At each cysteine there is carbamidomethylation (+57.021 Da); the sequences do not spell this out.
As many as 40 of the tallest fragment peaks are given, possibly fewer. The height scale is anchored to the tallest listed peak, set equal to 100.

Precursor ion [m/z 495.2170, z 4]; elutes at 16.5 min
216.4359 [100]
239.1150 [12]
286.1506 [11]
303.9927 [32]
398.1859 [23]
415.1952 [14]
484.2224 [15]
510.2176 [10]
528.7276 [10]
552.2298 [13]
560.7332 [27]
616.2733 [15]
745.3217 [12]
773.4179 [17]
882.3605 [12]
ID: REESNEITHSQDM(ox)EEK (0.99)
Modifications: oxidation on M13; Molecular formula: C77H124N24O35S; Cleavages seen: 8 of 15; Neutral mass: 1976.839 Da; Order not fixed by the main ion series: R1-E2, S4-N5, S10-D12, M13-K16
Peaks accounted for: y4 (552.2298) | y7 (882.3605) | y8++ (510.2176) | y9++ (560.7332) | b2 (286.1506) | b3 (415.1952) | b5 (616.2733) | b6 (745.3217) | b4-H2O (484.2224)

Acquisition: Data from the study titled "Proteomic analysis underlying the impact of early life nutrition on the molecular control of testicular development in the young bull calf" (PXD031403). Sample organism: Bos taurus. The sample: material: testes parenchyma. Digestion of the proteins employed trypsin. Fragment spectra were generated by HCD and measured on Q Exactive.